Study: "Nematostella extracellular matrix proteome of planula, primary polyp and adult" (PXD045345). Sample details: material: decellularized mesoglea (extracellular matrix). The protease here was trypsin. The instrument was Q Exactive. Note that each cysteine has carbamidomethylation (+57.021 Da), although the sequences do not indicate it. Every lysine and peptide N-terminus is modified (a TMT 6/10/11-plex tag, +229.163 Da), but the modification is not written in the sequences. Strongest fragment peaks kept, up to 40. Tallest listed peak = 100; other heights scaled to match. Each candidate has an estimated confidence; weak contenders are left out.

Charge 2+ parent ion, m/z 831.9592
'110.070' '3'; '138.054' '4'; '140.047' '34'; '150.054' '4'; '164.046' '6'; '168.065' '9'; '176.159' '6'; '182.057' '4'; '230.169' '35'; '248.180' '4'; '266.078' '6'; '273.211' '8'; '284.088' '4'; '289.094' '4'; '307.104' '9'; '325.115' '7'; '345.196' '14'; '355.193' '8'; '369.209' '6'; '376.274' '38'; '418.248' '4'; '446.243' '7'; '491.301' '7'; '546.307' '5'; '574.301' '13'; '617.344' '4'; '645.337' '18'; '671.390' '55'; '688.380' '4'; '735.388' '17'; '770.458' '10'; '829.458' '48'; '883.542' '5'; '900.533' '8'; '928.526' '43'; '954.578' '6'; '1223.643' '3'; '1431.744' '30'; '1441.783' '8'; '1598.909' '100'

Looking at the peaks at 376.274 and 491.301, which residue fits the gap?
The observed gap, 115.027, agrees with the residue mass of aspartate (D), 115.027.

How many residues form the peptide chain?
Residues: 11.

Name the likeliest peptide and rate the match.
DTQAALVPM[Oxidation]DK (near certain, 99%)

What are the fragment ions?
230.169 [tag ion] | 345.196 [b_1] | 376.274 [y_1] | 418.248 [a_2] | 446.243 [b_2] | 491.301 [y_2] | 546.307 [a_3] | 574.301 [b_3] | 617.344 [a_4] | 645.337 [b_4] | 671.390 [y_4-CH4SO] | 735.388 [y_4] | 770.458 [y_5-CH4SO] | 829.458 [b_6] | 883.542 [y_6-CH4SO] | 900.533 [a_7] | 928.526 [b_7] | 954.578 [y_7-CH4SO] | 1223.643 [b_10-CH4SO]

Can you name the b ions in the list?
b1, b2, b3, b4, b6 and b7.

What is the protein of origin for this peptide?
VWFA domain-containing protein (NEMVEDRAFT_v1g207953, A7S7E3), residues 5658 to 5668.

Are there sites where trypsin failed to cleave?
Missed cleavages: none.